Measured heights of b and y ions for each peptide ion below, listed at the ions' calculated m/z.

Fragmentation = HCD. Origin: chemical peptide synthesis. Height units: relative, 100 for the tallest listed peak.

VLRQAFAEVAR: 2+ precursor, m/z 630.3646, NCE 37
[175.1190,100] <y1>
[213.1598,19] <b2>
[246.1561,12] <y2>
[345.2245,44] <y3>
[358.2161,2] <b6²⁺>
[369.2609,35] <b3>
[393.7347,3] <b7²⁺>
[458.2560,8] <b8²⁺>
[474.2671,8] <y4>
[497.3195,5] <b4>
[524.2883,16] <y9²⁺>
[545.3042,22] <y5>
[568.3566,9] <b5>
[580.8304,9] <y10²⁺>
[692.3726,37] <y6>
[715.4250,15] <b6>
[763.4097,49] <y7>
[786.4621,25] <b7>
[891.4683,61] <y8>
[915.5047,88] <b8>
[1014.5731,19] <b9>
[1085.6102,15] <b10>

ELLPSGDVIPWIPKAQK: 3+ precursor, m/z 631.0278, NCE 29
[147.1128,2] <y1>
[243.1339,87] <b2>
[275.1714,1] <y2>
[286.1818,7] <y5²⁺>
[346.2085,5] <y3>
[356.2180,9] <b3>
[474.3035,1] <y4>
[484.2898,38] <y8²⁺>
[540.8318,4] <y9²⁺>
[571.3562,65] <y5>
[590.3661,1] <y10²⁺>
[676.3903,6] <y12²⁺>
[684.4403,11] <y6>
[712.3512,2] <b7>
[719.9062,9] <y13²⁺>
[768.4327,92] <y14²⁺>
[811.4196,7] <b8>
[824.9747,13] <y15²⁺>
[870.5196,7] <y7>
[924.5037,2] <b9>
[967.5724,100] <y8>
[1080.6564,10] <y9>
[1179.7249,2] <y10>
[1438.8053,1] <y13>

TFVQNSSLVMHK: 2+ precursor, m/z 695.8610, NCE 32
[147.1128,25] <y1>
[249.1234,100] <b2>
[284.1717,28] <y2>
[348.1918,13] <b3>
[415.2122,29] <y3>
[458.2395,2] <y8²⁺>
[476.2504,5] <b4>
[514.2806,18] <y4>
[522.2687,6] <y9²⁺>
[571.8030,16] <y10²⁺>
[590.2933,14] <b5>
[627.3647,6] <y5>
[645.3372,4] <y11²⁺>
[714.3967,12] <y6>
[801.4287,23] <y7>
[877.4414,2] <b8>
[915.4717,50] <y8>
[1043.5303,29] <y9>
[1107.5503,3] <b10>
[1142.5986,28] <y10>

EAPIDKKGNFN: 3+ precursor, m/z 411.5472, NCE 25
[133.0608,66] <y1>
[201.0870,8] <b2>
[280.1292,30] <y2>
[354.1954,9] <y6²⁺>
[411.7089,13] <y7²⁺>
[468.2509,45] <y8²⁺>
[516.7773,100] <y9²⁺>
[550.7904,1] <b10²⁺>
[552.2958,5] <y10²⁺>
[579.2885,1] <y5>
[707.3835,1] <y6>
[822.4105,8] <y7>
[935.4945,3] <y8>

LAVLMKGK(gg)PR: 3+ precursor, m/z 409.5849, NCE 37
[175.1190,6] <y1>
[185.1284,19] <b2>
[272.1717,17] <y2>
[284.1969,11] <b3>
[350.2166,21] <y5²⁺>
[415.7369,12] <y6²⁺>
[472.2789,9] <y7²⁺>
[514.3096,9] <y3>
[521.8131,3] <y8²⁺>
[557.3317,2] <y9²⁺>
[571.3311,100] <y4>
[699.4260,75] <y5>
[830.4665,59] <y6>
[943.5506,20] <y7>

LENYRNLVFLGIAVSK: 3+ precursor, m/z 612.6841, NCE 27
[147.1128,4] <y1>
[234.1448,11] <y2>
[243.1339,20] <b2>
[333.2133,7] <y3>
[344.2236,5] <y7²⁺>
[357.1768,5] <b3>
[395.6957,11] <b6²⁺>
[404.2504,11] <y4>
[417.7578,9] <y8²⁺>
[452.2378,35] <b7²⁺>
[501.7720,14] <b8²⁺>
[517.3344,9] <y5>
[574.3559,100] <y6>
[575.3062,8] <b9²⁺>
[631.8482,4] <b10²⁺>
[658.9061,1] <y12²⁺>
[660.3589,3] <b11²⁺>
[676.3413,3] <b5>
[687.4399,41] <y7>
[740.4377,5] <y13²⁺>
[790.3842,14] <b6>
[797.4592,45] <y14²⁺>
[834.5084,99] <y8>
[861.9805,15] <y15²⁺>
[903.4683,35] <b7>
[933.5768,9] <y9>
[1002.5367,32] <b8>
[1149.6051,16] <b9>
[1319.7107,1] <b11>

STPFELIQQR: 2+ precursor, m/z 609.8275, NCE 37
[175.1190,16] <y1>
[189.0870,10] <b2>
[303.1775,10] <y2>
[431.2361,27] <y3>
[467.2613,1] <y7²⁺>
[515.7877,9] <y8²⁺>
[544.3202,43] <y4>
[657.4042,60] <y5>
[786.4468,100] <y6>
[916.4775,4] <b8>
[933.5153,81] <y7>
[1030.5680,40] <y8>